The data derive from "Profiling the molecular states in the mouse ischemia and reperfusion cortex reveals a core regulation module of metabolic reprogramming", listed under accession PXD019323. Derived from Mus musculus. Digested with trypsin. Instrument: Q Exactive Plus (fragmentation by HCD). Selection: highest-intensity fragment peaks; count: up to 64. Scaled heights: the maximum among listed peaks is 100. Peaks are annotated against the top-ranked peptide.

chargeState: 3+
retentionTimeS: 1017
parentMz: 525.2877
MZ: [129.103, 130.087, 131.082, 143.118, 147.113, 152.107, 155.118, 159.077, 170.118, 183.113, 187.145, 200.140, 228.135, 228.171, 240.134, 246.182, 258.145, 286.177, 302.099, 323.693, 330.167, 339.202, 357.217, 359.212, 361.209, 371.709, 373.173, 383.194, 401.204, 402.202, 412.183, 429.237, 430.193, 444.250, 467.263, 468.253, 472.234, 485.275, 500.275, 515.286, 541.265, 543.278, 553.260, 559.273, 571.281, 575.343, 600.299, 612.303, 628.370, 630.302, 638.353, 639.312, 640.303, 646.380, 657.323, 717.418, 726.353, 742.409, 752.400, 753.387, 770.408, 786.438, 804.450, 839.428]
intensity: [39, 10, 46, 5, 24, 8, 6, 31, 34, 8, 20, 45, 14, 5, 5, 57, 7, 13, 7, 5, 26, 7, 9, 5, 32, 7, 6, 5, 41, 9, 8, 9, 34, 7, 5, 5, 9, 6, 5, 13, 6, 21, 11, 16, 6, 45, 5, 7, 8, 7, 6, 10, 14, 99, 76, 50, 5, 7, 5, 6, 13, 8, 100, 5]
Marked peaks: 129.10 = y1-H2O | 130.09 = y1-NH3 | 131.08 = internal SA-CO | 147.11 = y1 | 159.08 = internal SA | 200.14 = a2 | 228.14 = b2 | 228.17 = y2-H2O | 240.13 = internal KE-H2O | 246.18 = y2 | 258.15 = internal KE | 286.18 = internal AK(+86.04) | 302.10 = internal EDG | 323.69 = y5^2 | 330.17 = internal K(+86.04)D | 339.20 = b3-NH3 | 357.22 = internal AAK(+86.04) | 359.21 = y6^2 | 361.21 = y3 | 373.17 = internal KED | 401.20 = internal AK(+86.04)D | 429.24 = internal K(+86.04)DV | 430.19 = internal KEDG | 444.25 = internal SAAK(+86.04) | 467.26 = b4-H2O | 485.28 = b4 | 500.28 = internal AK(+86.04)DV | 575.34 = y4 | 600.30 = b5 | 628.37 = y5-H2O | 639.31 = b6-H2O | 646.38 = y5 | 657.32 = b6 | 717.42 = y6 | 742.41 = a7 | 752.40 = b7-H2O | 753.39 = b7-NH3 | 770.41 = b7 | 786.44 = y7-H2O | 804.45 = y7 | 839.43 = b8-H2O
First choice: NLKEDGISAAK(+86.04)DVK - 90%
Modified residues: hydroxyisobutyrylation on K11
Molecular formula: C67H116N18O25
Mass error: +3.4 ppm
Protein match: Guanine nucleotide-binding protein G(o) subunit alpha (Gnao1, P18872)
Residues whose order the peaks leave open: N1-L2, K3-E4